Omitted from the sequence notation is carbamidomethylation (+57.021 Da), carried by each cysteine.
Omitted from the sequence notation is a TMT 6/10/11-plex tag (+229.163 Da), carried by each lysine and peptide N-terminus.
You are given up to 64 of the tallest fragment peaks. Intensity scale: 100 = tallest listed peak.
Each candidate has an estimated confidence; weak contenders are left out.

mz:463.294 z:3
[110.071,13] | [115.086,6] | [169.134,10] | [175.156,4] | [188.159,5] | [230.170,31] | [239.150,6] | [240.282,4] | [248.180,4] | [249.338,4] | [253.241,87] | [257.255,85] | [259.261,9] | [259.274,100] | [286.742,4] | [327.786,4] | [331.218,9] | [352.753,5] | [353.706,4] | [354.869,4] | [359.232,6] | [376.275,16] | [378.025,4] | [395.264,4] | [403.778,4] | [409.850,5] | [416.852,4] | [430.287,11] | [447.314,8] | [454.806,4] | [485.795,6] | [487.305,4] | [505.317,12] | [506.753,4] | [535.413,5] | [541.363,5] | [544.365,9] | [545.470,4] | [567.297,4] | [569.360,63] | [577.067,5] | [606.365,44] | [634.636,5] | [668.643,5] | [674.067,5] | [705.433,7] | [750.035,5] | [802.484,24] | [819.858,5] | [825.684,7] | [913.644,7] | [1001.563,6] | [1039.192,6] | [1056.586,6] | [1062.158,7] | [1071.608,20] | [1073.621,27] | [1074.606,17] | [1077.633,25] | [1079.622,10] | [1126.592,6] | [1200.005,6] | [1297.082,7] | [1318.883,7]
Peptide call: TVRPVTEK (very high, 99%)
Mods: only the fixed ones
Elemental formula: C56[13C]8H112N14[15N]2O17
Explained intensity: 26%
Cleavages seen: 7 of 7
Precursor neutral mass: 1386.860 Da
Stretches of unproven order: none
Marked peaks: 230.170 cleaved tag; 331.218 b1; 376.275 y1; 430.287 b2; 487.305 y2-H2O; 505.317 y2; 569.360 b3-NH3; 606.365 y3; 705.433 y4; 802.484 y5

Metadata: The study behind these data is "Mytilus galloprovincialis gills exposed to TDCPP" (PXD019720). Source species: Mytilus galloprovincialis. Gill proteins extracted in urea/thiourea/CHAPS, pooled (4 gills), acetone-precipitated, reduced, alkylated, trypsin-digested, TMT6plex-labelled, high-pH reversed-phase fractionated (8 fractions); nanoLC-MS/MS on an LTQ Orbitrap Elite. Experimental condition: run type: fraction series; material: gills; mixed conditions: control, solvent control (acetone) and TDCPP 10 µg/L at 7 and 28 days; extract: high pH reversed-phase peptide fraction; fraction: fraction 6. Protein cleavage by trypsin. Data acquired on LTQ Orbitrap Elite.